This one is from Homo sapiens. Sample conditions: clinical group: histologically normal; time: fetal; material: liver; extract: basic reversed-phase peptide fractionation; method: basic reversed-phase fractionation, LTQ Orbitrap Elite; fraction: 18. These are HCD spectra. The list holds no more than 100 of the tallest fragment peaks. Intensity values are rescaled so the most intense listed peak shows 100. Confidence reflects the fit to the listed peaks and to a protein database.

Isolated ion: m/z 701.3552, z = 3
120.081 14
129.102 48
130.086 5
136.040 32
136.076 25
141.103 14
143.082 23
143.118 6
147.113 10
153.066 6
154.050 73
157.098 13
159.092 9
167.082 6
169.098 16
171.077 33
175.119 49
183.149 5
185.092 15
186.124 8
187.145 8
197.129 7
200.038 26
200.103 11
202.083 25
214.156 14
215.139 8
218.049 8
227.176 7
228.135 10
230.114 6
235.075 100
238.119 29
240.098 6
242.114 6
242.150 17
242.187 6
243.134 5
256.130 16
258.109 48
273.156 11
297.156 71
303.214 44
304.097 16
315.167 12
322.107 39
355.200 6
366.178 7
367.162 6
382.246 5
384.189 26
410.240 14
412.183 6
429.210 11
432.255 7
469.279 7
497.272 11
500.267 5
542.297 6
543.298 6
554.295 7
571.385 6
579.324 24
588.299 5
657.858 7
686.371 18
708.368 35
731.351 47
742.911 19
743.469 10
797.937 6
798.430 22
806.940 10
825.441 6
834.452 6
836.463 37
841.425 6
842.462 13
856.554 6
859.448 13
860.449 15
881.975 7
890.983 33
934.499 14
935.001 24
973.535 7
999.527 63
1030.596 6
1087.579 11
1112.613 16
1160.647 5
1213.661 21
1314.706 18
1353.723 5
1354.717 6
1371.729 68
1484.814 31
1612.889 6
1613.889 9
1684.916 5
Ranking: {"SM(+15.99)SPAQLGTTIYKEFEKR": "99%"}
Molecular formula: C92H148N24O30S
Monoisotopic mass: 2101.0514 Da
Explained intensity: 66%
Protein match: Succinate--CoA ligase [ADP/GDP-forming] subunit alpha, mitochondrial (SUCLG1, P53597)
Location: 326-343
Matched peaks: y1 175.119, y2 303.214, y3 432.255, y4 579.324, y5 708.368, y6 836.463, y7 999.527, y7^2+ 500.267, y8 1112.613, y9 1213.661, y10 1314.706, y10^2+ 657.858, y11 1371.729, y11^2+ 686.371, y12 1484.814, y12^2+ 742.911, y13^2+ 806.940, y14^2+ 842.462, y15^2+ 890.983, y16^2+ 934.499, b2 235.075, b3 322.107, y11-18 1353.723, y13-18^2+ 797.937, y13-17^2+ 798.430, y15-18^2+ 881.975, b2-64 171.077, b3-64 258.109, b3-18 304.097, int PA-28 141.103, int SP-28 157.098, int SP-18 167.082, int PA 169.098, int SP 185.092, int TI-28 187.145, int TI-18 197.129, int AQ 200.103, int QL-28 214.156, int TI 215.139, int SPA-18 238.119, int QL 242.150, int SPA 256.130, int PAQ 297.156, int SPAQ 384.189, int PAQL 410.240, immonium F 120.081, immonium Y 136.076, y16^2+ iso1 935.001, y11-18 iso1 1354.717